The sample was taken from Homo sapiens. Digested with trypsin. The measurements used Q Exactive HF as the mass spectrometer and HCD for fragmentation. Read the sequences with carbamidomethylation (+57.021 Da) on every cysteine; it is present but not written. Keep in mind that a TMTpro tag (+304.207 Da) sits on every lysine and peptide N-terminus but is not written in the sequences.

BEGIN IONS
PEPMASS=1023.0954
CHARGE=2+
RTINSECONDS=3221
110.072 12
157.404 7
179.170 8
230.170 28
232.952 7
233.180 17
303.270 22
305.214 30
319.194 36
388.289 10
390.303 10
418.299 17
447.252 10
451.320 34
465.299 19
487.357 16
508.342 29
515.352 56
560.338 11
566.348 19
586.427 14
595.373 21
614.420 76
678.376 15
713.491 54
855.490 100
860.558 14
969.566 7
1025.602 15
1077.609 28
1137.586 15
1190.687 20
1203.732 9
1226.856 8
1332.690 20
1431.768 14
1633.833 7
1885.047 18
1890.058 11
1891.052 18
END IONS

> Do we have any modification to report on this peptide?
No modification to report.

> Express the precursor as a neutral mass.
2044.176 Da, obtained as 2 × (m/z − 1.00728).

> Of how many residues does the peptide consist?
13 residues long.

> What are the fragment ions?
whole tag 305.214
y1 451.320
a2 487.357
y2 508.342
b2 515.352
a3 586.427
y3 595.373
b3 614.420
b4 713.491
y5 855.490
b5 860.558
y7 1025.602
b7 1077.609
b8 1190.687
y9 1332.690
y10 1431.768

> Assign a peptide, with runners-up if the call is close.
PLVVFCGLPYSGK
Assignment confidence: 0.99
Other contenders: -

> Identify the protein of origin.
Protein KTI12 homolog (KTI12, Q96EK9), residues 2 to 14.

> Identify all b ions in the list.
b2, b3, b4, b5, b7 and b8.

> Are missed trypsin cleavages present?
There are none.

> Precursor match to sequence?
Referenced to the computed m/z of 1023.0911, the error is +4.2 ppm.